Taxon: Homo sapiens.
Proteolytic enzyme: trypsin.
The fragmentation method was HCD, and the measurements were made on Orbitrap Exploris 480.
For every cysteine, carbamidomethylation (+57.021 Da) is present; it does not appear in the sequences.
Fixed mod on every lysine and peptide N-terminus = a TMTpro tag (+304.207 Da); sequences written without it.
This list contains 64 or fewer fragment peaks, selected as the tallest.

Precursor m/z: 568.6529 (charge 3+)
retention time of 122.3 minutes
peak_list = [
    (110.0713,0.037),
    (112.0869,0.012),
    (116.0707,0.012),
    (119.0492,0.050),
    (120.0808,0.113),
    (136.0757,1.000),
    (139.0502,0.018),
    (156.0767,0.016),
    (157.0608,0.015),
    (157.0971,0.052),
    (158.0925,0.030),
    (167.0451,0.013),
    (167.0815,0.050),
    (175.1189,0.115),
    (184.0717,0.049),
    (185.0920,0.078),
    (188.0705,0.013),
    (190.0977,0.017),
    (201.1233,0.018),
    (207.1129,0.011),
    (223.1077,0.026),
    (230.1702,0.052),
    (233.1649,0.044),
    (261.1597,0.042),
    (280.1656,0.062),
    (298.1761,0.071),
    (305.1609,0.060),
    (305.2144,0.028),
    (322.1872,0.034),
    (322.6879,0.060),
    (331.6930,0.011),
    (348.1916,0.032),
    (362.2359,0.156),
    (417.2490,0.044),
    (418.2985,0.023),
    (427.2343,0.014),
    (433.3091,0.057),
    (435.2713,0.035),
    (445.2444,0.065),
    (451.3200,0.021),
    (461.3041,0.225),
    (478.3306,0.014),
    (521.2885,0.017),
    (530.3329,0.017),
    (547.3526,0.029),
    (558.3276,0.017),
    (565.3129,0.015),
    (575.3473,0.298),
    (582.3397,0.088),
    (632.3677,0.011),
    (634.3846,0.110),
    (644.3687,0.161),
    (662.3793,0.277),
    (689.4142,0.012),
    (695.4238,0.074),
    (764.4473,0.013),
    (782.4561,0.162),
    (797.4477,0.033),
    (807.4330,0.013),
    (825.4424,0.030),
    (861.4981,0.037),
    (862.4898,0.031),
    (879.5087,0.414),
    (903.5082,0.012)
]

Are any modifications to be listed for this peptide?
No, nothing to report.

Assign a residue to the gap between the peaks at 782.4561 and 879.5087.
Observed difference: 97.0526. Matching residue: proline (P). Residue mass: 97.0528.

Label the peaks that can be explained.
175.1189 → y1
322.1872 → y2
435.2713 → y3
582.3397 → y4
695.4238 → y5
782.4561 → y6
879.5087 → y7
362.2359 → b1
461.3041 → b2
575.3473 → b3
662.3793 → b4
825.4424 → b5
158.0925 → y1-NH3
305.1609 → y2-NH3
764.4473 → y6-H2O
861.4981 → y7-H2O
862.4898 → y7-NH3
644.3687 → b4-H2O
807.4330 → b5-H2O
433.3091 → a2
547.3526 → a3
634.3846 → a4
797.4477 → a5
157.0971 → int PS-CO
167.0815 → int PS-H2O
185.0920 → int PS
201.1233 → int SL
233.1649 → int LF-CO
261.1597 → int LF
280.1656 → int PSL-H2O
298.1761 → int PSL
348.1916 → int SLF
445.2444 → int PSLF
558.3276 → int PSLFI
112.0869 → immonium R-NH3
120.0808 → immonium F
136.0757 → immonium Y
305.2144 → whole tag

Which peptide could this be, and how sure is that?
{"GVNSYPSLFIFR": 0.99}

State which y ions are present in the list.
y1, y2, y3, y4, y5, y6 and y7.

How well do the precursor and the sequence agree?
Error in ppm: +0.1 (calculated m/z 568.6529).

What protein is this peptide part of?
DnaJ homolog subfamily C member 10 (DNAJC10, Q8IXB1), residues 197 to 208.

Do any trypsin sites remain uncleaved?
No missed sites.